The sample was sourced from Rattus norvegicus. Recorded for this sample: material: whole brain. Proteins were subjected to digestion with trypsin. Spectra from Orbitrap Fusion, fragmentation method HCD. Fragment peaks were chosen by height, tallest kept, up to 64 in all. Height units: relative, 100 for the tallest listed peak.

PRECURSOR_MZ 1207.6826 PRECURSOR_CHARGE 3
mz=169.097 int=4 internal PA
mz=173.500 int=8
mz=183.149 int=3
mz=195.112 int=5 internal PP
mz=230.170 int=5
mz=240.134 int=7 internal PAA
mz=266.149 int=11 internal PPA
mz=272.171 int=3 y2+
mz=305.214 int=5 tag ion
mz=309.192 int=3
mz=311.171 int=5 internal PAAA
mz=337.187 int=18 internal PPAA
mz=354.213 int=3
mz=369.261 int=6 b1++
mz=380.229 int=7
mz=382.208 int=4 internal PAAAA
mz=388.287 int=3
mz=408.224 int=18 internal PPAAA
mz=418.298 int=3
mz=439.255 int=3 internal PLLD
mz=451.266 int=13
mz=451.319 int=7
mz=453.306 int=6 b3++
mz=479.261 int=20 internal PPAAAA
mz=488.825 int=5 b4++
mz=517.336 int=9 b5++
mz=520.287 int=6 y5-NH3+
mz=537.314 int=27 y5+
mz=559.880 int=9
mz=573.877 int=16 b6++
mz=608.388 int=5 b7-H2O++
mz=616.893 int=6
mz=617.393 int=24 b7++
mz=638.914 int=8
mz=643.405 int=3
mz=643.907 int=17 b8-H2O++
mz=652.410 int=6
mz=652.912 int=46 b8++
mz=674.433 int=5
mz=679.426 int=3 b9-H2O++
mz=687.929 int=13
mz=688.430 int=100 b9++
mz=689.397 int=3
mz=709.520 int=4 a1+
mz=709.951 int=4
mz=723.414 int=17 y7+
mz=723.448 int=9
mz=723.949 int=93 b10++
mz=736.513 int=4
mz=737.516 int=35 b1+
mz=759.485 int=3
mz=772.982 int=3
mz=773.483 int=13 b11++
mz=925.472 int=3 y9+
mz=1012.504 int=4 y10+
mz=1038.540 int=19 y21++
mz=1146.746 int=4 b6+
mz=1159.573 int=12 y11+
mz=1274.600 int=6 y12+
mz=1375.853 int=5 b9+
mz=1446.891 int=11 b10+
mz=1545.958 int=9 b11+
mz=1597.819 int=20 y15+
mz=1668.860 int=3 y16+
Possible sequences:
  (+304.21)-K(+304.21)PAAGLSAAAVPPAAAAPLLDFSSDSVPPAPR, probability 99%
Mass error: +1.0 ppm; Explained intensity: 83%; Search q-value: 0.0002; Protein's organism: Rattus norvegicus; Precursor neutral mass: 3620.026 Da